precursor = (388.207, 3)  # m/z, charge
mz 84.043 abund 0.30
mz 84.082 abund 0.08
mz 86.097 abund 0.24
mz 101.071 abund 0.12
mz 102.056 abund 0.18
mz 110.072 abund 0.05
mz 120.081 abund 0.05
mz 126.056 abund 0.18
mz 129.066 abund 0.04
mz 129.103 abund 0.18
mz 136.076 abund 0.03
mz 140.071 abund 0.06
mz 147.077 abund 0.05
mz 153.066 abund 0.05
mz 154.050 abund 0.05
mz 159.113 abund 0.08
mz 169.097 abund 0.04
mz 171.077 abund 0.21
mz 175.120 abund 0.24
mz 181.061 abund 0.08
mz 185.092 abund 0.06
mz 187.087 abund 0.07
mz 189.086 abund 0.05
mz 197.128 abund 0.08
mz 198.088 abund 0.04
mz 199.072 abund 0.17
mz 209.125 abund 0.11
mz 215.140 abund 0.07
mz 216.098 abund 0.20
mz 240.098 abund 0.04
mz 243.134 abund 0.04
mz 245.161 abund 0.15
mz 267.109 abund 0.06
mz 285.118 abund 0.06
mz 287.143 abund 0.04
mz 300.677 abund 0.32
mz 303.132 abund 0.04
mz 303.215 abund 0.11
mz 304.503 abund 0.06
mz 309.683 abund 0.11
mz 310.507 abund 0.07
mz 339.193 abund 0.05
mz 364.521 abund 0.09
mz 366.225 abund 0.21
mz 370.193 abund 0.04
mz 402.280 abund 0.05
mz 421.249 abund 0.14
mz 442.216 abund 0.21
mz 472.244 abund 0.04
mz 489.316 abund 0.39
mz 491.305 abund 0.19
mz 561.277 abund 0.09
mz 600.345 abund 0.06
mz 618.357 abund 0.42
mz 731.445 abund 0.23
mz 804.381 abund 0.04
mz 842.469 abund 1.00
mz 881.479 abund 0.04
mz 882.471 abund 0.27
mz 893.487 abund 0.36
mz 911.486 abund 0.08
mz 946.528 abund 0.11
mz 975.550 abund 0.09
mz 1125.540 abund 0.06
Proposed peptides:
* ESSQIESVKR 99%
Formula: C47H83N15O19; Theoretical neutral mass: 1161.5990 Da; Cleavages seen: 7 of 9; Protein match: Zinc finger CCCH domain-containing protein 13 (ZC3H13, Q5T200); Observed mass: 1161.599 Da; Order not fixed by the main ion series: E1-S2, S3-Q4
Ion assignments:
- 175.12: y1 +R
- 303.22: y2 +K
- 402.28: y3 +V
- 489.32: y4 +S
- 245.16: y4(2+)
- 618.36: y5 +E
- 309.68: y5(2+)
- 731.45: y6 +I
- 366.23: y6(2+)
- 946.53: y8 +SQ
- 600.35: y5-H2O
- 300.68: y5-H2O(2+)
- 842.47: y7-NH3
- 421.25: y7-H2O(2+)
- 199.07: b2-H2O
- 102.06: a1
- 189.09: a2
- 198.09: int(SQ-H2O)
- 215.14: int(IE-CO)
- 216.10: int(SQ)
- 243.13: int(IE)
- 285.12: int(SSQ-H2O)
- 303.13: int(SSQ)
- 84.04: imm(E-H2O)
- 84.08: imm(K-NH3)
- 86.10: imm(L/I)
- 101.07: imm(Q)

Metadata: Sample source (organism): Homo sapiens. The sample: extract: MHC class I immunoprecipitated peptides. No protease was added before measurement. Run on orbitrap.